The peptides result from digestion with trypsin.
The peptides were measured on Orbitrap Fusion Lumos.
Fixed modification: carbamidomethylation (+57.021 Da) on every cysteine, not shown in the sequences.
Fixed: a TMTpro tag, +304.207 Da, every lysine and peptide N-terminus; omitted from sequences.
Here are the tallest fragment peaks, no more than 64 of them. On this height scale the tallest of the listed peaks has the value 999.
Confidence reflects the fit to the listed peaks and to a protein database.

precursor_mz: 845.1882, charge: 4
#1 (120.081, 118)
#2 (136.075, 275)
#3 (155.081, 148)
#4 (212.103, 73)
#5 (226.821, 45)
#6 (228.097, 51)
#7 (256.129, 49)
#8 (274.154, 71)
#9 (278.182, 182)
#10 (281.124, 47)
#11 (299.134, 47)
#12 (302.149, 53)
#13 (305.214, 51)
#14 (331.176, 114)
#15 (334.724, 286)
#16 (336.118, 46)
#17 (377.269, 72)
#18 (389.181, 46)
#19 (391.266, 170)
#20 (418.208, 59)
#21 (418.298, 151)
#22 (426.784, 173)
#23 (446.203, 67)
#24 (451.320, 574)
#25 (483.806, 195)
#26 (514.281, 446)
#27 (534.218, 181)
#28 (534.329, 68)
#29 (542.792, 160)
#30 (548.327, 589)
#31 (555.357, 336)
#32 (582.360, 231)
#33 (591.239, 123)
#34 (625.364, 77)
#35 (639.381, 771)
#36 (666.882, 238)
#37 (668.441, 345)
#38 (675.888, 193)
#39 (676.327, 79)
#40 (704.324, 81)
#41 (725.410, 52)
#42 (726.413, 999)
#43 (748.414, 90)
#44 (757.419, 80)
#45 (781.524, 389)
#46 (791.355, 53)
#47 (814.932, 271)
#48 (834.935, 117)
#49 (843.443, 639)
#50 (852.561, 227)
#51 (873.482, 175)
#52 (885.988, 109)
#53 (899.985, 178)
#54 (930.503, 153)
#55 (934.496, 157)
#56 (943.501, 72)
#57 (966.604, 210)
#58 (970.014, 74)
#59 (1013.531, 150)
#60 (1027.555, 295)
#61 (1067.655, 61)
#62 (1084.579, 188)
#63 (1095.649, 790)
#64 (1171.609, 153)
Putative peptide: LHLIANEPGTYDGISASYSGPGFSGMK
Certainty: 0.99
Modifications: only the fixed ones
Molecular formula: C139[13C]14H235N33[15N]4O46S
Calculated monoisotopic mass: 3376.7259 Da
Precursor error: -0.6 ppm
Share of listed intensity explained: 93%
Cleavages seen: 23 of 26
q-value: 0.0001
Measured neutral mass: 3376.724 Da
Ion assignments:
  726.41 y4
  1095.65 b7
  639.38 y3
  843.44 b13 2+
  548.33 b7 2+
  451.32 y1
  514.28 y7 2+
  781.52 b4
  668.44 b3
  555.36 b2
  1027.56 y7
  334.72 b3 2+
  136.08 imm(Y)
  814.93 b12 2+
  666.88 b10-H2O 2+
  582.36 y2
  852.56 b5
  966.60 b6
  483.81 b6 2+
  675.89 b10 2+
  1084.58 y8
  278.18 b2 2+
  534.22 int PGTYD
  899.99 b14 2+
  873.48 y5
  426.78 b5 2+
  391.27 b4 2+
  542.79 y8 2+
  934.50 b15-H2O 2+
  930.50 y6
  1171.61 y9
  418.30 b1
  1013.53 b17-H2O 2+
  155.08 int PG
  591.24 int PGTYDG
  120.08 imm(F)
  834.94 b13-NH3 2+
  748.41 b11-H2O 2+
  757.42 b11 2+
  625.36 b9 2+
  970.01 b16-H2O 2+
  212.10 int GPG
  943.50 b15 2+
  446.20 int PGFSG
  1067.66 a7
  302.15 int PGF
  305.21 cleaved tag
  256.13 int PGT
  299.13 int SGPG
  336.12 int YDG
  389.18 int PGFS